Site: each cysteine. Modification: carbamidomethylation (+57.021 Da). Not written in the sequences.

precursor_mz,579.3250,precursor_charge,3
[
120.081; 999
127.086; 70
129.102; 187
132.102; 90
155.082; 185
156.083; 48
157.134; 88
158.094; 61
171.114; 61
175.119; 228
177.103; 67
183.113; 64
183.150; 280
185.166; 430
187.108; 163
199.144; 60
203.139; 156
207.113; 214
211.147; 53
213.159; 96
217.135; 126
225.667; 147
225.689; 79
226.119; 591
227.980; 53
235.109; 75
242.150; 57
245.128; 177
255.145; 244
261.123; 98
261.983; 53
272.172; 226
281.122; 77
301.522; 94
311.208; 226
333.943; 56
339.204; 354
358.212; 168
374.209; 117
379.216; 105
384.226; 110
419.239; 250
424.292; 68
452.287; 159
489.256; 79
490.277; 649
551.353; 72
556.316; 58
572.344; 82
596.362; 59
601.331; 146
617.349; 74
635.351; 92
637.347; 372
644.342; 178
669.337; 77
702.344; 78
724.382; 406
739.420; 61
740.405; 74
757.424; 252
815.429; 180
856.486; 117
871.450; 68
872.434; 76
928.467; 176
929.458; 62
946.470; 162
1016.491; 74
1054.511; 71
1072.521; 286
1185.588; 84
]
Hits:
* VLPGALLGSGFSFAFPR [high, 99%]
Modified residues: none
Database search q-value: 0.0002
Measured neutral mass: 1734.953 Da
Order taken from the database: V1-L2, P3-L6, G8-S9
Peaks accounted for:
175.119  y1
272.172  y2
419.239  y3
490.277  y4
637.347  y5
724.382  y6
871.450  y7
928.467  y8
1072.521  y10
1185.588  y11
213.159  b2
551.353  b6
158.094  y1-NH3
255.145  y2-NH3
1054.511  y10-H2O
185.166  a2
127.086  internal PG-CO
155.082  internal PG
171.114  internal LG
207.113  internal FS-CO
217.135  internal FP-CO
226.119  internal PGA
235.109  internal FS
242.150  internal GAL
245.128  internal FP
339.204  internal LPGA
452.287  internal PGALL
120.081  immonium F
156.083  internal PG iso1

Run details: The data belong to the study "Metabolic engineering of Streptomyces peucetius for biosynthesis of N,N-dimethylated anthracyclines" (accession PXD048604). Organism: Streptomyces peucetius subsp. caesius. The proteins underwent trypsin digestion. These are HCD spectra acquired on Q Exactive HF.